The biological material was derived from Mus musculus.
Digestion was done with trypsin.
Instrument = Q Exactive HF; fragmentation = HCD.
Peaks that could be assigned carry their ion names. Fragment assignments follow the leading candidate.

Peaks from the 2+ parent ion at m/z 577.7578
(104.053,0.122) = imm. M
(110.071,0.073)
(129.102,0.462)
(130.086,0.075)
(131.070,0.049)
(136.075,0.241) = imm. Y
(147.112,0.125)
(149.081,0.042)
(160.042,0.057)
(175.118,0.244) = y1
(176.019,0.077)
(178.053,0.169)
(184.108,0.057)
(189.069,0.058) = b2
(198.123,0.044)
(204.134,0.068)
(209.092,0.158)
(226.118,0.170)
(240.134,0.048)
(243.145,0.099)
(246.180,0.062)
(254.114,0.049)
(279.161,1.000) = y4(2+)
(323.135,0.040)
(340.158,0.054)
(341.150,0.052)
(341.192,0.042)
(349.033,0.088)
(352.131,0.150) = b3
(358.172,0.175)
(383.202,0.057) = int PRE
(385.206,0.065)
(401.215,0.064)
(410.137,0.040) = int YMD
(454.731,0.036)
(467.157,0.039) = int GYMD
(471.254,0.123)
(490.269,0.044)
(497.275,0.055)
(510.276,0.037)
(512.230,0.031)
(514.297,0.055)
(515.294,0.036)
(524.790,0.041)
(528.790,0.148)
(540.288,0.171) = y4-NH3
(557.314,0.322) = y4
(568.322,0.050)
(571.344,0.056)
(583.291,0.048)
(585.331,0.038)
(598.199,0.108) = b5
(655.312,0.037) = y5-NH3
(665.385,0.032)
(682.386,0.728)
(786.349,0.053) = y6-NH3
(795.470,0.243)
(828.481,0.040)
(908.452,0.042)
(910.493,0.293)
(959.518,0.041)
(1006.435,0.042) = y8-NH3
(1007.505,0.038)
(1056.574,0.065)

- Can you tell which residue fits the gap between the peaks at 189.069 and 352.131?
  It works out to 163.062, which fits tyrosine (Y) (residue mass 163.063).

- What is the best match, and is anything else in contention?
  MGYMDPRER 99%

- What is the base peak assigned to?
  It is y4(2+) at m/z 279.161: the last 4 residues (PRER), charge 2+.

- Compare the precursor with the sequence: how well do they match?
  That is an error of +0.2 ppm, since the calculated m/z is 577.7577.

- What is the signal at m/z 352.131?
  m/z 352.131 is assigned as b3, that is, the first 3 residues (MGY), charge 1+.

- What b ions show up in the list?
  b2, b3 and b5.